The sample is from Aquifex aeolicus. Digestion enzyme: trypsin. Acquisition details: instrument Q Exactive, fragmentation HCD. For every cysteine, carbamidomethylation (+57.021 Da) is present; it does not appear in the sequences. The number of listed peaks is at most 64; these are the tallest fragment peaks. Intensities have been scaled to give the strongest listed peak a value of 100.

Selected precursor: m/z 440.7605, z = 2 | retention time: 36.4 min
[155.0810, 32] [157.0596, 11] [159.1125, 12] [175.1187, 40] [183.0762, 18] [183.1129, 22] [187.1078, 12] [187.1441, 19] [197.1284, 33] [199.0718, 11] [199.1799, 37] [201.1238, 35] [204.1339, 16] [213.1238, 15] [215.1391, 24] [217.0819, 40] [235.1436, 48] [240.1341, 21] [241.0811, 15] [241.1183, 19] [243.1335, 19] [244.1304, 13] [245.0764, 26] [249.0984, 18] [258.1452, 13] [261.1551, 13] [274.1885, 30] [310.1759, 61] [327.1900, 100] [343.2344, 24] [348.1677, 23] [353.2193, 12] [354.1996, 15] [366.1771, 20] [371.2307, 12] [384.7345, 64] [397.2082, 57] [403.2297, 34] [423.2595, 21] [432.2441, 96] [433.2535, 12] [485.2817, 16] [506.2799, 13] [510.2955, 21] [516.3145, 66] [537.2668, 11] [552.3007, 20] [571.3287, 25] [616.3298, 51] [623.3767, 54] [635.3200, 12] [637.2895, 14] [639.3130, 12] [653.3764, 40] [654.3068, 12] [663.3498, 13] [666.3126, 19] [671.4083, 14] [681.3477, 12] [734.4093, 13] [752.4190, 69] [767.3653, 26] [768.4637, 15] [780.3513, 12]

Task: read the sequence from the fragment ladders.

The precursor sits at m/z 440.7605 with charge 2+, so the neutral mass is 879.506 Da.

From a start of water plus a proton (19.018), the y ions read from the C-terminal end:
y2 310.1759: +291.1581 = possibly K + Y (order not shown)
y3 397.2082: +87.0323 = S
y4 510.2955: +113.0873 = L/I
y5 623.3767: +113.0812 = L/I
y6 752.4190: +129.0423 = E
Whole peptide (MH+) minus the last y ion: 128.09 = K

b series from the N-terminal end, starting value H+ (1.007):
b2 258.1452: +257.1379 = possibly E + K, or R + T (order not shown)
b3 371.2307: +113.0855 = L/I
b 734.4093: +363.1786 = a gap that this step does not resolve
Gap between the last b ion and the whole peptide (MH+, less water): 128.09 = K

Between the cleavages of b 734.4093 and y 310.1759, by the precursor mass: 163.06 = Y

The match is KELISYK (calculated mass 879.507 Da). Note that the steps do not separate L from I.

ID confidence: 99%
Peak assignments: y2 +YK 310.1759, y3 +S 397.2082, y4 +I 510.2955, y5 +L 623.3767, y6 +E 752.4190, b2 +KE 258.1452, b3 +L 371.2307, b6 +ISY 734.4093, b2-H2O 240.1341, b2-NH3 241.1183, b3-H2O 353.2193, b3-NH3 354.1996, a3 343.2344, precursor-NH3 2+ 432.2441
Further peaks fit a co-eluting peptide: EVHIEVR (2+, m/z 441.25): y1 175.1187, y2 274.1885, b3 366.1771, y3 403.2297, y4 516.3145, y5 653.3764